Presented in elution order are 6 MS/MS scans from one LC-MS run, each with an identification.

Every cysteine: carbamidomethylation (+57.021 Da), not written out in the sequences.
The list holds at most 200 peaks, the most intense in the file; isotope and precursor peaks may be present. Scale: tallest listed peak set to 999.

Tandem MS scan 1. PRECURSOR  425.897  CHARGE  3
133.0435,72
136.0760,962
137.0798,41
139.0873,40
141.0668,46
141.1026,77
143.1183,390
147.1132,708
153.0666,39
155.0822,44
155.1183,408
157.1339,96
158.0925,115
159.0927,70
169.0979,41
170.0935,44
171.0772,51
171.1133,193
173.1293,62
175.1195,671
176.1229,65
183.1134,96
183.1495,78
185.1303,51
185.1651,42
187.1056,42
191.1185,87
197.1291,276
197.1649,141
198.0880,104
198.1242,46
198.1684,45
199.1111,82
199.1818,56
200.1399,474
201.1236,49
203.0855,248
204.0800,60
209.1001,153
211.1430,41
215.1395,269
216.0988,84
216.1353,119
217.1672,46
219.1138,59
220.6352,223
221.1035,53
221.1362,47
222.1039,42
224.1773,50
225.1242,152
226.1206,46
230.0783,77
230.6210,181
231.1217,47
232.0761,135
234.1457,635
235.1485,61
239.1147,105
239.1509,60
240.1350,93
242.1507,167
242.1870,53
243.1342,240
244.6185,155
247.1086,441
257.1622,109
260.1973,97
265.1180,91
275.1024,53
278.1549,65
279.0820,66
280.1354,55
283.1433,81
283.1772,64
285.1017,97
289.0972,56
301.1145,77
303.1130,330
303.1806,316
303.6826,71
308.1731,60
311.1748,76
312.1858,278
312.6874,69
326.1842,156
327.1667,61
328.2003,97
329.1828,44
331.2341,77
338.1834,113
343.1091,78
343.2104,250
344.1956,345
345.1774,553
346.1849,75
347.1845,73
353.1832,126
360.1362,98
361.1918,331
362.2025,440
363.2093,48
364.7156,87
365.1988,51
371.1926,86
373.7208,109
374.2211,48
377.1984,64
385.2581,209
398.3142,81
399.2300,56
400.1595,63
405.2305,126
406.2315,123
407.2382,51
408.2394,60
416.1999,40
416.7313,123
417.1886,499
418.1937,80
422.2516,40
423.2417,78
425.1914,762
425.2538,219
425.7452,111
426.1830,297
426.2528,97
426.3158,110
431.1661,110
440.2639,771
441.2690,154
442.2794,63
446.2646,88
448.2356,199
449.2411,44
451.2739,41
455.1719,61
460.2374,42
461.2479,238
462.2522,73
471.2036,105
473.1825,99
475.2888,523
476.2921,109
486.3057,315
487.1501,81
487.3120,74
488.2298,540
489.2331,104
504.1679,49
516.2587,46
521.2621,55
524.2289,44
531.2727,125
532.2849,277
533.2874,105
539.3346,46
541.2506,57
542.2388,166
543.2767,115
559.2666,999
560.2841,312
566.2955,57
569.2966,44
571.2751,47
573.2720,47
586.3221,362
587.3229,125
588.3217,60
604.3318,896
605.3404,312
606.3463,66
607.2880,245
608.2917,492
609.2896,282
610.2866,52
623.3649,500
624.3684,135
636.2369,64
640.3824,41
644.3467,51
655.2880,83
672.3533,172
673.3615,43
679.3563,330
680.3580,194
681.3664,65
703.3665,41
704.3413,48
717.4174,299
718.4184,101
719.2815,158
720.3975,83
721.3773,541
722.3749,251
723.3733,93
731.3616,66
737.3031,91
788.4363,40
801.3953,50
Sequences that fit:
- KQCAAIEIQSK (confidence 99%)
Ions assigned:
y1 +K: 147.11
y2 +S: 234.15
y3 +Q: 362.20
y4 +I: 475.29
y5 +E: 604.33
y6 +I: 717.42
b2 +KQ: 257.16
b3 +C: 417.19
b3(2+): 209.10
b4 +A: 488.23
b4(2+): 244.62
b5 +A: 559.27
b5(2+): 280.14
b6 +I: 672.35
b7 +E: 801.40
y2-H2O: 216.14
y3-H2O: 344.20
y3-NH3: 345.18
y5-H2O: 586.32
b2-H2O: 239.15
b2-NH3: 240.14
b4-NH3: 471.20
b5-NH3: 542.24
a4: 460.24
a5: 531.27
int CAA: 303.11
int IQS-H2O: 311.17
int IQS: 329.18
int EIQ-H2O: 353.18
int QCA: 360.14
int EIQ: 371.19
int CAAI: 416.20
imm C(cam): 133.04
y2+i: 235.15
y3+i: 363.21
b3+i: 418.19
y4+i: 476.29
b4+i: 489.23
y5-H2O+i: 587.32
y5-H2O+2i: 588.32
y5+i: 605.34
y5+2i: 606.35
b6+i: 673.36
y6+i: 718.42

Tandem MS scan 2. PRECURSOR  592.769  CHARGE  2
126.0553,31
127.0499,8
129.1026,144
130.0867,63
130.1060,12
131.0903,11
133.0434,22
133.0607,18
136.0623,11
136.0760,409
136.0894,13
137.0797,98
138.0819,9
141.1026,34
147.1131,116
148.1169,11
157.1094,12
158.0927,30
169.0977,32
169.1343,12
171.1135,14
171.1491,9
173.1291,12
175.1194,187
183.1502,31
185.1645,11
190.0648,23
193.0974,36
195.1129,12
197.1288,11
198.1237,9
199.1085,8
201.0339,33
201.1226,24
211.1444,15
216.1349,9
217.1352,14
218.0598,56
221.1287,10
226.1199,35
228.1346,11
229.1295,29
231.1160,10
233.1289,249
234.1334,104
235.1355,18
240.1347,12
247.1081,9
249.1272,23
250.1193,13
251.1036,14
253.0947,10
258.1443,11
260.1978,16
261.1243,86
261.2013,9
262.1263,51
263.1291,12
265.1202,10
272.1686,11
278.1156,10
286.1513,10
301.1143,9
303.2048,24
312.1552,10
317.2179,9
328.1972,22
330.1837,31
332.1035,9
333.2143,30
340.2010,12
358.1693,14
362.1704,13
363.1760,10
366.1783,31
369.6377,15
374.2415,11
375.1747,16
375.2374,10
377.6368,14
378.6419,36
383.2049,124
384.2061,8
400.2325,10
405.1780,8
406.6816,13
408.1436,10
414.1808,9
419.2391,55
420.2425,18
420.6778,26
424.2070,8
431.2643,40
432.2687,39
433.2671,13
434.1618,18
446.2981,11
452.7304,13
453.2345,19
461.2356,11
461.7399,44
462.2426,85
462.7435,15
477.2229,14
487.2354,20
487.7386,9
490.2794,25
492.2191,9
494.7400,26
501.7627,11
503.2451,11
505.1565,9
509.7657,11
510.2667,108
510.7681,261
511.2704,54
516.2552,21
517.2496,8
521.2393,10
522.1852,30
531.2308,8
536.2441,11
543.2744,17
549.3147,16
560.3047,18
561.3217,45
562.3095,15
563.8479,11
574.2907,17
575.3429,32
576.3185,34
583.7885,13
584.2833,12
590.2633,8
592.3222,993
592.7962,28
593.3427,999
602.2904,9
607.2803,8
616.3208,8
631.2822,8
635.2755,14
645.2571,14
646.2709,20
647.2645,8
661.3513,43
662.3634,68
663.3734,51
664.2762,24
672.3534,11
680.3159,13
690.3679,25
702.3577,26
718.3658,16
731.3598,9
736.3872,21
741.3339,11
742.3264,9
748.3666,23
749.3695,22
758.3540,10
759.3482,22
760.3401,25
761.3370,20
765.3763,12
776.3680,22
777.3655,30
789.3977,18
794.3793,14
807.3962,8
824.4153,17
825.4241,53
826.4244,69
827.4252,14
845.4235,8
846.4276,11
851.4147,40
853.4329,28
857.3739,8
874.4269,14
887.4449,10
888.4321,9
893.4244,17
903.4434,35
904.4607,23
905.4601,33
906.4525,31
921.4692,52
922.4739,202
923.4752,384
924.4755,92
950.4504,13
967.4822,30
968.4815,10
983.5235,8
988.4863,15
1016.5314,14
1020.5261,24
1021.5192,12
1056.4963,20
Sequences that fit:
- GCNYEDIVSK (confidence 99%)
Ions assigned:
y1 +K: 147.11
y3 +VS: 333.21
y4 +I: 446.30
y5 +D: 561.32
y6 +E: 690.37
y7 +Y: 853.43
y8 +N: 967.48
b2 +GC: 218.06
b3 +N: 332.10
y1-H2O: 129.10
y1-NH3: 130.09
y2-H2O: 216.13
y6-H2O: 672.35
y8-NH3: 950.45
a2: 190.06
imm C(cam): 133.04
imm Y: 136.08
y1-H2O+i: 130.11
y1-NH3+i: 131.09
imm Y+i: 137.08
imm Y+2i: 138.08
y1+i: 148.12
y8+i: 968.48
Probably mixed in: YPPYTEGNLK [z=2] - y2 260.20, b2 261.12, y3 374.24, y4 431.26, b4 521.24, y5 560.30, y6 661.35, y7 824.42, y8 921.47

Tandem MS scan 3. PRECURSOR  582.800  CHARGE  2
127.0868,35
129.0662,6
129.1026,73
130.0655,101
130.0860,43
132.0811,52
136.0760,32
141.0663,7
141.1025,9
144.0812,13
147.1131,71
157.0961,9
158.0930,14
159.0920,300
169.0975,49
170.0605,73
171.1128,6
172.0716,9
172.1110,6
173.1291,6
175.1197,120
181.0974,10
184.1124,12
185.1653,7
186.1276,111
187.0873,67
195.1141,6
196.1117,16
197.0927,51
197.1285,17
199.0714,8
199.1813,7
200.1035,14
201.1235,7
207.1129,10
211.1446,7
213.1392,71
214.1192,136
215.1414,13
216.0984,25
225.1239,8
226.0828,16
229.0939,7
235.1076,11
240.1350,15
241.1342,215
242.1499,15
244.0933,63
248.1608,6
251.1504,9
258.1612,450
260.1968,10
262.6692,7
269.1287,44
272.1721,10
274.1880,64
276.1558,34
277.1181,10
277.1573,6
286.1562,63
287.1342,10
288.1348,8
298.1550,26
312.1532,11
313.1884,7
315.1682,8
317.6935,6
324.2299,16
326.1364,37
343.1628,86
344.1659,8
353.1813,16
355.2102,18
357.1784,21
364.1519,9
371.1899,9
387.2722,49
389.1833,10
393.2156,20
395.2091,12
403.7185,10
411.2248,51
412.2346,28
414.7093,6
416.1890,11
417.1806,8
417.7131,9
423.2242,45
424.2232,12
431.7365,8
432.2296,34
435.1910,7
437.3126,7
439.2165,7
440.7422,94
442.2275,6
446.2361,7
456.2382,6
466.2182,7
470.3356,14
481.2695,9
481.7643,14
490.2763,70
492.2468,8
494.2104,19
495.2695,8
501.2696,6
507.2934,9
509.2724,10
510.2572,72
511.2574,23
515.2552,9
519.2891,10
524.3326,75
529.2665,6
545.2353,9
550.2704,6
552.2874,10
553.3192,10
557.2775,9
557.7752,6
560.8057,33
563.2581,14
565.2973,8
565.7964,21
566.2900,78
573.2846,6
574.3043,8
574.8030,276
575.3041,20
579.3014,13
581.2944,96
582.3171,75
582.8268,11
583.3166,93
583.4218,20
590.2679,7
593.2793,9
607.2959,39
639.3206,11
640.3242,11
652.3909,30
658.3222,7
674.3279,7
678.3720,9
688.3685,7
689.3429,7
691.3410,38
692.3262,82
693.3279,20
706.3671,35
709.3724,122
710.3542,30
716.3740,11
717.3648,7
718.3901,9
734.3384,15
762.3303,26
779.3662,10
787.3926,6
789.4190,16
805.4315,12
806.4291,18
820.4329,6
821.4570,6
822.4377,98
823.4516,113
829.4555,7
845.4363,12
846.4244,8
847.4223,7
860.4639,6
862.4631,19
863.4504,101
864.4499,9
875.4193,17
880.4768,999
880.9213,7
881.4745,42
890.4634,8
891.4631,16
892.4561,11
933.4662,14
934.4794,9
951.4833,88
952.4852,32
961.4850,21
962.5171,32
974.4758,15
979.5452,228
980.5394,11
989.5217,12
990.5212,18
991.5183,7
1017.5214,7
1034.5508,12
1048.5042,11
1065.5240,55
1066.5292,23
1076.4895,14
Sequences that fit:
- VNEIQASFEK (confidence 99%)
Ions assigned:
y1 +K: 147.11
y2 +E: 276.16
y3 +F: 423.22
y4 +S: 510.26
y7 +IQA: 822.44
y8 +E: 951.48
y9 +N: 1065.52
b2 +VN: 214.12
b3 +E: 343.16
y1-H2O: 129.10
y1-NH3: 130.09
y4-H2O: 492.25
y6-H2O: 691.34
y6-NH3: 692.33
y8-H2O: 933.47
y9-NH3: 1048.50
b2-NH3: 197.09
b3-NH3: 326.14
b4-NH3: 439.22
b5-H2O: 566.29
a3: 315.17
y2+i: 277.16
b3+i: 344.17
y3+i: 424.22
y4+i: 511.26
y6-NH3+i: 693.33
y8+i: 952.49
y9+i: 1066.53

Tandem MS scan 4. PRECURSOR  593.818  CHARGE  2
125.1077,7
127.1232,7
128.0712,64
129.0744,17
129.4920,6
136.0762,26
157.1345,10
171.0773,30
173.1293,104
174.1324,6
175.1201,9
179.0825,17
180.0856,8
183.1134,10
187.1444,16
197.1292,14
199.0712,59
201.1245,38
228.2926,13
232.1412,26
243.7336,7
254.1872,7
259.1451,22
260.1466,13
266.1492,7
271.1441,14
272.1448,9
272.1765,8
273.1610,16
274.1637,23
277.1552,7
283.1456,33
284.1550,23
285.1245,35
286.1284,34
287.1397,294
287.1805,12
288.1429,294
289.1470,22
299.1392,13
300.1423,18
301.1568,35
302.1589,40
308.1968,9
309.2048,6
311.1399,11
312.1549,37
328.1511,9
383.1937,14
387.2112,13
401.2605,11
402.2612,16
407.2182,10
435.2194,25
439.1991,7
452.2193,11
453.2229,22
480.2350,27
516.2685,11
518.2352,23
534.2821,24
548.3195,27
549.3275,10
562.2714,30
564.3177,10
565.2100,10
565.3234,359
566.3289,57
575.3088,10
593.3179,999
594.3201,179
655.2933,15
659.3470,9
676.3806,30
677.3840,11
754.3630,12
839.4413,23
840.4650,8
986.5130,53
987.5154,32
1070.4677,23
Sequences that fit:
- TVFYQIYPR (confidence 99%)
Ions assigned:
y1 +R: 175.12
y2 +P: 272.18
y4 +IY: 548.32
y5 +Q: 676.38
y6 +Y: 839.44
y7 +F: 986.51
b2 +TV: 201.12
y4-NH3(2+): 266.15
y5-NH3: 659.35
b2-H2O: 183.11
a2: 173.13
imm Y: 136.08
a2+i: 174.13
y4+i: 549.33
y5+i: 677.38
y7+i: 987.52

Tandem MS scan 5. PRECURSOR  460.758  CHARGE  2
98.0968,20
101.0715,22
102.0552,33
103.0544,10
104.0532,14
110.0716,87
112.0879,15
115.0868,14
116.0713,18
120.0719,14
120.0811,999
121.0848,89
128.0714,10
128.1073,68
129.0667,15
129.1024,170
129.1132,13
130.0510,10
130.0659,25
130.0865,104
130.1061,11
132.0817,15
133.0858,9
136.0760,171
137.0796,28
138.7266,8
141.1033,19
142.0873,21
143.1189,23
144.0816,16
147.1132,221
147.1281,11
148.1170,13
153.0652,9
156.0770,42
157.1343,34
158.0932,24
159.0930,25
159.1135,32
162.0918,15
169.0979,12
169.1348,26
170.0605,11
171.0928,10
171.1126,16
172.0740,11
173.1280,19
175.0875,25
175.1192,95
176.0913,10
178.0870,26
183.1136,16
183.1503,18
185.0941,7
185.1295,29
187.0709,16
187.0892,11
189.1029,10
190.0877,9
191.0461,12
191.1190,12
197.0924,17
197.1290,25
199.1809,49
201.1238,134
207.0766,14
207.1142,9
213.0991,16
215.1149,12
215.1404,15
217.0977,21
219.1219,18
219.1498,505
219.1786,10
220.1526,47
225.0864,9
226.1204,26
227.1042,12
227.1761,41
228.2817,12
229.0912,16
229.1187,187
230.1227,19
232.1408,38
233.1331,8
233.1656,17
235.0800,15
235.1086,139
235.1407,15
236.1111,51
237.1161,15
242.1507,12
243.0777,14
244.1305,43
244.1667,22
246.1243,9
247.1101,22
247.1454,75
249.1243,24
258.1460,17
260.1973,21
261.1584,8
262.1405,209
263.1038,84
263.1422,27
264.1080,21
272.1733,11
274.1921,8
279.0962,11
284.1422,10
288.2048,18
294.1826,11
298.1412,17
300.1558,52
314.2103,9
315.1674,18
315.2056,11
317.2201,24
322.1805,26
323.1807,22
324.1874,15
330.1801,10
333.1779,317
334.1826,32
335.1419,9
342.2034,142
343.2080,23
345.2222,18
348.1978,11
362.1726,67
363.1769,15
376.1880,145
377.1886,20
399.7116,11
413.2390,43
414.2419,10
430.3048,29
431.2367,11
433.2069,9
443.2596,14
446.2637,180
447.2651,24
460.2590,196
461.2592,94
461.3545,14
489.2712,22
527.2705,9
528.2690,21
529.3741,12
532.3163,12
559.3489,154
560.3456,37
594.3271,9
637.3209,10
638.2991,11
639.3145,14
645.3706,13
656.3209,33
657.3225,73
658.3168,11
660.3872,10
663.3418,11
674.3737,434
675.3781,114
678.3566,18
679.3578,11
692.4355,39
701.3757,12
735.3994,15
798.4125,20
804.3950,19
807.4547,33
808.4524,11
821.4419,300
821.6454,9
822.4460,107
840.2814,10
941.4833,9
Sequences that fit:
- VFDLLADK (confidence 99%)
Ions assigned:
y1 +K: 147.11
y2 +D: 262.14
y3 +A: 333.18
y4 +L: 446.26
y5 +L: 559.35
y6 +D: 674.37
y7 +F: 821.44
b2 +VF: 247.15
b3 +D: 362.17
y1-H2O: 129.10
y1-NH3: 130.09
y2-H2O: 244.13
y3-H2O: 315.17
a2: 219.15
int LA-CO: 157.13
int LA: 185.13
int AD: 187.07
int LL-CO: 199.18
int DL-CO: 201.12
int LL: 227.18
int DL: 229.12
int FD-CO: 235.11
int FD: 263.10
int LAD: 300.16
int DLL: 342.20
int FDL: 376.19
int DLLA: 413.24
int FDLL: 489.27
imm F: 120.08
imm F+i: 121.08
y1+i: 148.12
a2+i: 220.15
int DL+i: 230.12
int FD-CO+i: 236.11
int FD-CO+2i: 237.12
y2+i: 263.14
int FD+i: 264.11
y3+i: 334.18
int DLL+i: 343.21
b3+i: 363.18
int FDL+i: 377.19
int DLLA+i: 414.24
y4+i: 447.27
y6+i: 675.38
y7+i: 822.45

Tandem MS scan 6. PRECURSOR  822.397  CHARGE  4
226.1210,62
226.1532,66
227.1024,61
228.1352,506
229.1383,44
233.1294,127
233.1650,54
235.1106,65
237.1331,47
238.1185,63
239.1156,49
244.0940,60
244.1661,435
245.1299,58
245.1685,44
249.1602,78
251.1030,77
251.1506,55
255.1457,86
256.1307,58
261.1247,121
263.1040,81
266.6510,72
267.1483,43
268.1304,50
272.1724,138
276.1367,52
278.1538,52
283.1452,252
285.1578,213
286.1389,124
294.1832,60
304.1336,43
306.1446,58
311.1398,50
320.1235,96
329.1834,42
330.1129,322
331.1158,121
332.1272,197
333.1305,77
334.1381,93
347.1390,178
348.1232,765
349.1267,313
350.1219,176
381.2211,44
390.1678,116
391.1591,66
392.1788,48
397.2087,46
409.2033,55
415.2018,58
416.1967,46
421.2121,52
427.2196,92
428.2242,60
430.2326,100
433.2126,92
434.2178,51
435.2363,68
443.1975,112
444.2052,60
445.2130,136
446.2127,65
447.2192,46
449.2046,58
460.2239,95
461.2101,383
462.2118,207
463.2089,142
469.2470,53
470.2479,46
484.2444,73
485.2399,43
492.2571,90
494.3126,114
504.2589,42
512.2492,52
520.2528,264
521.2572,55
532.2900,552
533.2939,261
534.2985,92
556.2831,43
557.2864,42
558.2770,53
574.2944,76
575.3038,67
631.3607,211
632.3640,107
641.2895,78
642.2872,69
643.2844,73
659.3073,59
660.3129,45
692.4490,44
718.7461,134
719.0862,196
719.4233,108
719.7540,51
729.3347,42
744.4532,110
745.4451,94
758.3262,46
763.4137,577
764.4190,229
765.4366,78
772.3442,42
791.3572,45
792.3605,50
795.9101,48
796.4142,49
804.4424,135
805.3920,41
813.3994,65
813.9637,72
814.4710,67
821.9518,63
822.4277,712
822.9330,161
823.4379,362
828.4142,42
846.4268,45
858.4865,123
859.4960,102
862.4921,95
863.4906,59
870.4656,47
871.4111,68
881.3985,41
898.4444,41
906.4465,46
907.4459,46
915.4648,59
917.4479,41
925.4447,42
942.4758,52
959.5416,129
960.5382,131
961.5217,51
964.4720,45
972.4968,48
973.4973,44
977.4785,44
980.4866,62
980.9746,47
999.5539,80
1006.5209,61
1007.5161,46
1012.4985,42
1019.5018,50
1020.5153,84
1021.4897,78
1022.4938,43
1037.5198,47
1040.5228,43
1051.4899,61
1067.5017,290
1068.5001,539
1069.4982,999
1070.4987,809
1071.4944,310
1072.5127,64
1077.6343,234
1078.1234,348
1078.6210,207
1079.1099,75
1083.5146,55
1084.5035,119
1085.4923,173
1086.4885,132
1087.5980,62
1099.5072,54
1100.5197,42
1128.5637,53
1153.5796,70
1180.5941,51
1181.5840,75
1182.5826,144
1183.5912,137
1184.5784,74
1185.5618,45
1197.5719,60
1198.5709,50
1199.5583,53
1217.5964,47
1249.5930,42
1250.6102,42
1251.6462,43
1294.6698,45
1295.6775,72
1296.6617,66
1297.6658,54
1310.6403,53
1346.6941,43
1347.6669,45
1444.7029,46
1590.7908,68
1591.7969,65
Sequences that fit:
- NLGLDYIDM[Oxidation]YLMHTPFAFEHVPGDLHPK (confidence 85%)
Ions assigned:
y2 +PK: 244.17
y3 +H: 381.22
y4 +L: 494.31
y7 +PGD: 763.41
y7(3+): 255.15
y8 +V: 862.49
y9 +H: 999.55
y10 +E: 1128.56
y12 +AF: 1346.69
y14 +PF: 1590.79
y14(2+): 795.91
y15(2+) +T: 846.43
y17(2+) +MH: 980.49
y21(2+): 1249.59
y23(3+) +YI: 925.44
b2 +NL: 228.14
b3 +G: 285.16
b9: 1051.49
y10-NH3(2+): 556.28
y16-NH3(2+): 906.45
y21-CH4SO(2+): 1217.60
b3-H2O: 267.15
b3-NH3: 268.13
b6-NH3: 659.31
b25-H2O(2+): 1444.70
b2+i: 229.14
y2+i: 245.17
b6-NH3+i: 660.31
y7+i: 764.42
y14(2+)+i: 796.41
y8+i: 863.49
y14+i: 1591.80

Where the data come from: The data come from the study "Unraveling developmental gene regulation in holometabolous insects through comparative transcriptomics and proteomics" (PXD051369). Organism of origin: Bombyx mori. Sample conditions: material: whole animal; time: pupa, day 3 post-pupation; stage: pupa. The sample was digested using trypsin. Spectra were recorded on Orbitrap Exploris 480 using HCD fragmentation.